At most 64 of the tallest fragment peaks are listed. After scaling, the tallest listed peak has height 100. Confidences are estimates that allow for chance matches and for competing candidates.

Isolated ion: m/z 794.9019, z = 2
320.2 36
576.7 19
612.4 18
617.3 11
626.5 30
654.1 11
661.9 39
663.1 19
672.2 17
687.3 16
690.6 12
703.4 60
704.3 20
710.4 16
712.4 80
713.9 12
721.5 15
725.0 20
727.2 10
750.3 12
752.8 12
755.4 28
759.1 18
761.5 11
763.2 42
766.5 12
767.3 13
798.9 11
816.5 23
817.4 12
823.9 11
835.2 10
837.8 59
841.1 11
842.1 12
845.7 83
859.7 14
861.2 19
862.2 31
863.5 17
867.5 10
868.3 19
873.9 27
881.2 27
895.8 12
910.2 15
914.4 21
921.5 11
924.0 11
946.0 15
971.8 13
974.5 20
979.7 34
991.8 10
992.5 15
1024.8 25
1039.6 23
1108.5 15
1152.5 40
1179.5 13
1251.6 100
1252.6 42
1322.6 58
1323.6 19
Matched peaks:
721.5  y6
755.4  b6
868.3  b7 +L
1152.5  b9 +RQ
1251.6  b10 +V
1322.6  b11 +A
661.9  b11^2
712.4  b12^2 +T
816.5  y7-H2O
1108.5  y9-H2O
1252.6  b10+i
1323.6  b11+i
Putative IDs: {"DLYAEYLRQVATF": "99%"}
Formula: C74H109N17O22; Mass error: -2.6 ppm; Intensity explained: 32%; Backbone bonds with an ion: 6 of 12; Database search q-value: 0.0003; Organism: Schizosaccharomyces pombe; Precursor neutral mass: 1587.789 Da; Residues the ladder does not order: D1-Y6, R8-Q9

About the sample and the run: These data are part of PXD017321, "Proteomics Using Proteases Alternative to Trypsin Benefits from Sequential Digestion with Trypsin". The origin of the sample is Schizosaccharomyces pombe OY26. The sample: strain: oy26; material: whole cell lysate; extract: in-gel digest with AspN. Protease for the digest: Asp-N. Spectra were acquired by CID fragmentation; the instrument was LTQ Orbitrap Elite. Expect fragment mass errors of up to 0.5 m/z.